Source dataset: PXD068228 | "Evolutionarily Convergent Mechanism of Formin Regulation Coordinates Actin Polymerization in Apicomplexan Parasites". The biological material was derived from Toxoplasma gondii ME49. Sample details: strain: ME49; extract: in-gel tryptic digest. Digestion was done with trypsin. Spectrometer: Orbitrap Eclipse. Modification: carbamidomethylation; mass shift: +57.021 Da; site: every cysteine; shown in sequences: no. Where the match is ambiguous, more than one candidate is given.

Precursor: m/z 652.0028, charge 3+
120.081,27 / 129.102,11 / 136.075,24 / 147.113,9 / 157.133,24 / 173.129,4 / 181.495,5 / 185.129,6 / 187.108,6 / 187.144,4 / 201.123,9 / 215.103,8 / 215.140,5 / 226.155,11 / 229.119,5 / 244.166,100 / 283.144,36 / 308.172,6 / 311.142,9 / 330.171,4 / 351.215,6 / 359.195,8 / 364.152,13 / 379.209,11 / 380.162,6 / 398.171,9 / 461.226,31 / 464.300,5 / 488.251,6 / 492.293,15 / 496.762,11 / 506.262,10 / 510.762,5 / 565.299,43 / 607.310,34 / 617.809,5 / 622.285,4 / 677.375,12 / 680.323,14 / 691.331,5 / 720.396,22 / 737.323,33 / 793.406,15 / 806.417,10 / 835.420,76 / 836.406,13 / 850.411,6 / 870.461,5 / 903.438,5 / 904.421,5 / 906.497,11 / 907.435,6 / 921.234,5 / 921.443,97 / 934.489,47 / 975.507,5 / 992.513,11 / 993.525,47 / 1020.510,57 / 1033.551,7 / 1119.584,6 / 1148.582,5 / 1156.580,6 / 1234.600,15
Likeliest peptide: AIGHIGQEDVVDITFDPK
Confidence: 0.99
Runners-up: none close
Modifications: none
Chemical formula: C87H136N22O29
Calculated monoisotopic mass: 1952.9844 Da
Error: +1.1 ppm
Cleavages seen: 14 of 17
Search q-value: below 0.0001
Taxon: Toxoplasma gondii
Precursor neutral mass: 1952.987 Da
Fragment assignments: 120.081 [F immonium]; 129.102 [y1-H2O]; 147.113 [y1]; 157.133 [a2]; 185.129 [b2]; 187.108 [int(DV-CO)]; 187.144 [int(IT-CO)]; 201.123 [int(DI-CO)]; 215.103 [int(DV)]; 215.140 [int(IT)]; 226.155 [y2-H2O]; 229.119 [int(DI)]; 244.166 [y2]; 308.172 [int(IGH)]; 351.215 [a4]; 359.195 [y3]; 364.152 [int(TFD)]; 379.209 [b4]; 461.226 [b9^2]; 464.300 [a5]; 488.251 [y4-H2O]; 492.293 [b5]; 506.262 [y4]; 510.762 [b10^2]; 607.310 [y5]; 617.809 [b12^2]; 677.375 [b7]; 720.396 [y6]; 806.417 [b8]; 835.420 [y7]; 903.438 [b9-H2O]; 904.421 [b9-NH3]; 921.443 [b9]; 934.489 [y8]; 992.513 [a10]; 1020.510 [b10]; 1033.551 [y9]; 1119.584 [b11]; 1148.582 [y10]; 1234.600 [b12]